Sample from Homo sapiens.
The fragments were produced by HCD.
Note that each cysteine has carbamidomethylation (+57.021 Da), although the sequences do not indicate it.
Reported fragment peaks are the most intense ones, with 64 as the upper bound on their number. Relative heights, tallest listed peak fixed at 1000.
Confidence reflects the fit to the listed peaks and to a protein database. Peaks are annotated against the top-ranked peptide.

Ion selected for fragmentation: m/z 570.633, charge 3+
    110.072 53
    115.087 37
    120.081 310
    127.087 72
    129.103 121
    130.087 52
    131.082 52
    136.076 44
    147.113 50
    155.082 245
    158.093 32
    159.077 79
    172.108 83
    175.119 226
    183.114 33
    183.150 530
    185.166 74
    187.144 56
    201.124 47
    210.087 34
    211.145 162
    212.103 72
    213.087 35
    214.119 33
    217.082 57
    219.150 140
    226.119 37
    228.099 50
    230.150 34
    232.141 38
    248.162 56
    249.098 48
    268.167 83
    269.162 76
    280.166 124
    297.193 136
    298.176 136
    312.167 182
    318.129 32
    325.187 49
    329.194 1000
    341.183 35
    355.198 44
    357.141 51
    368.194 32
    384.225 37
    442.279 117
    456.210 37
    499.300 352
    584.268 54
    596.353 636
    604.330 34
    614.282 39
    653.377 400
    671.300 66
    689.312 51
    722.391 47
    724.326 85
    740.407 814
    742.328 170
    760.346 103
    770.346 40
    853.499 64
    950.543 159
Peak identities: y1 +R at 175.119, y2 +G at 232.141, y3 +P at 329.194, y4 +I at 442.279, y5 +G at 499.300, y6 +P at 596.353, y7 +G at 653.377, y8 +S at 740.407, y9 +I at 853.499, y10 +P at 950.543, b2 +AS at 159.077, b8 at 689.312, b9 +A at 760.346, y1-NH3 at 158.093, y3-NH3 at 312.167, y8-H2O at 722.391, b3-H2O at 228.099, b4-H2O at 357.141, b7-H2O at 614.282, b8-H2O at 671.300, a2 at 131.082, int(GP-CO) at 127.087, int(GP) at 155.082, int(IS-H2O) at 183.114, int(PI-CO) at 183.150, int(IS) at 201.124, int(PI) at 211.145, int(GPG) at 212.103, int(GVG) at 214.119, int(SE) at 217.082, int(GAP) at 226.119, int(PGI) at 268.167, int(PIS-H2O) at 280.166, int(PIS) at 298.176, int(SET) at 318.129, int(VGAP) at 325.187, int(PISG) at 355.198
Leading candidate: ASSETGVGAPISGPGIPGR [99%]
Monoisotopic mass: 1708.8744 Da
Explained intensity: 76%
Bonds covered: 12 of 18
Source protein: Chitinase-3-like protein 1 (CHI3L1, P36222)
Position in protein: 268-286
Species: Homo sapiens
Observed mass: 1708.877 Da
Residues whose order the peaks leave open: A1-S2, S3-G8